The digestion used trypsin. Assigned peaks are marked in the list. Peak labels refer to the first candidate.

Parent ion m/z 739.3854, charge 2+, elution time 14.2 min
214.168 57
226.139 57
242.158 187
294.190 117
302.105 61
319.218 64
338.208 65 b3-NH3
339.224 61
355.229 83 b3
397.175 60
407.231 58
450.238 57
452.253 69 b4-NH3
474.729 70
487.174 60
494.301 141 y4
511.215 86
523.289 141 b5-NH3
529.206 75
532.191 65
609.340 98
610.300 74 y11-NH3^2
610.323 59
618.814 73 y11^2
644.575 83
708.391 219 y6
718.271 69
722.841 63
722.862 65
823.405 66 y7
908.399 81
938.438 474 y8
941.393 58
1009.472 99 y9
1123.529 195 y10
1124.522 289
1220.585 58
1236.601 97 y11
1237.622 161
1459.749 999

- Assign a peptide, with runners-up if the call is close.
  {"QILNADDVDSIFK": 0.99}

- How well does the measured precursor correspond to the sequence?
  Referenced to the computed m/z of 739.3803, the error is +6.9 ppm.

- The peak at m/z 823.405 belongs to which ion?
  Assignment for m/z 823.405: y7, i.e. the last 7 residues (DVDSIFK), charge 1+.

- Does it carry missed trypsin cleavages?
  Missed sites: 0.